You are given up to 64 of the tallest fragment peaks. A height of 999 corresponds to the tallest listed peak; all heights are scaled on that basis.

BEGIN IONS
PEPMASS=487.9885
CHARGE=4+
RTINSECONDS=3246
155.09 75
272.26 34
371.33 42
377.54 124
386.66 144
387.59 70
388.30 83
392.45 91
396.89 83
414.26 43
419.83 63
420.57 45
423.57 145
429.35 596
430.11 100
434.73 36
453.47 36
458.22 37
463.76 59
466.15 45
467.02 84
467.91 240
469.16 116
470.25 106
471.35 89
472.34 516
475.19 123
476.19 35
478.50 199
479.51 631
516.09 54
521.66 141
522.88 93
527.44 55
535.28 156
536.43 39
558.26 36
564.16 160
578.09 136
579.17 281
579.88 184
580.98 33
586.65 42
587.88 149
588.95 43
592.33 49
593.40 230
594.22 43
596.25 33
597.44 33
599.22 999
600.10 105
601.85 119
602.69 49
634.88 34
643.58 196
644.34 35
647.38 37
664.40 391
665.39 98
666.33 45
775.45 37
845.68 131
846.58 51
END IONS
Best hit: TDEERQEIRQQIEM[+15.9949]K (confidence 0.80)
Precursor neutral mass: 1947.925 Da
Explained peaks: b10+++ 429.35 | b11+++ 472.34 | y5+ 664.40 | b10++ 643.58 | b4+ 475.19 | b14+++ 601.85 | y5+ 13C 665.39 | y6++ 396.89 | y5-NH3+ 647.38 | y6-NH3+ 775.45 | b4+ 13C 476.19

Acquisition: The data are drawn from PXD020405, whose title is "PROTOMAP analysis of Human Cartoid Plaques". Organism(s): Homo sapiens. The protease used was trypsin. Fragmentation mode: CID. The fragment scans are low resolution (about ±0.5 m/z).